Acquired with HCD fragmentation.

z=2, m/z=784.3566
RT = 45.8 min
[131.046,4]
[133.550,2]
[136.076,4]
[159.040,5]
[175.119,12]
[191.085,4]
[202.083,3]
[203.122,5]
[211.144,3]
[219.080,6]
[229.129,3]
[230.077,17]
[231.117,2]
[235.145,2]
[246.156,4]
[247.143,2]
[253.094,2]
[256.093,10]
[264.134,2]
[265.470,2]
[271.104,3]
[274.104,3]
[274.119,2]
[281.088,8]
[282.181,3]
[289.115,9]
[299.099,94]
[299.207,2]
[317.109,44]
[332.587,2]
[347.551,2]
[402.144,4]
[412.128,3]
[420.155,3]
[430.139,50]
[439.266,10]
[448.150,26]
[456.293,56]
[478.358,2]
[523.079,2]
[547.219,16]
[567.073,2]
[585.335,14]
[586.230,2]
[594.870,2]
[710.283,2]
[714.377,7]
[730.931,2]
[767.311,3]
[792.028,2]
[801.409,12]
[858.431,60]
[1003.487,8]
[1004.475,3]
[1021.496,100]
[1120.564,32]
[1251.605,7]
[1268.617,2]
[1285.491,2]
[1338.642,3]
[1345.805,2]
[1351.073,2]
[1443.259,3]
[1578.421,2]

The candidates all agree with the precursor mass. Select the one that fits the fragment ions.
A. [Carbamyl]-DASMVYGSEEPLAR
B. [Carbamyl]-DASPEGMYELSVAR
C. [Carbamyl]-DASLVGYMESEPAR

The answer is [Carbamyl]-DASMVYGSEEPLAR, option A.

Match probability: 99%
Peak identities:
- 131.046: a1+
- 136.076: immonium Y
- 159.040: b1+
- 175.119: y1+
- 191.085: SM-CO internal
- 202.083: a2+
- 203.122: MV-CO internal
- 211.144: PL internal
- 219.080: SM internal
- 229.129: y2-NH3+
- 230.077: b2+
- 231.117: MV internal
- 246.156: y2+
- 256.093: GSE-H2O internal
- 274.104: GSE internal
- 282.181: PLA internal
- 289.115: a3+
- 299.099: b3-H2O+
- 317.109: b3+
- 420.155: a4+
- 430.139: b4-H2O+
- 439.266: y4-NH3+
- 448.150: b4+
- 456.293: y4+
- 547.219: b5+
- 585.335: y5+
- 710.283: b6+
- 714.377: y6+
- 767.311: b7+
- 801.409: y7+
- 858.431: y8+
- 1003.487: y9-H2O+
- 1004.475: y9-NH3+
- 1021.496: y9+
- 1120.564: y10+
- 1251.605: y11+
- 1338.642: y12+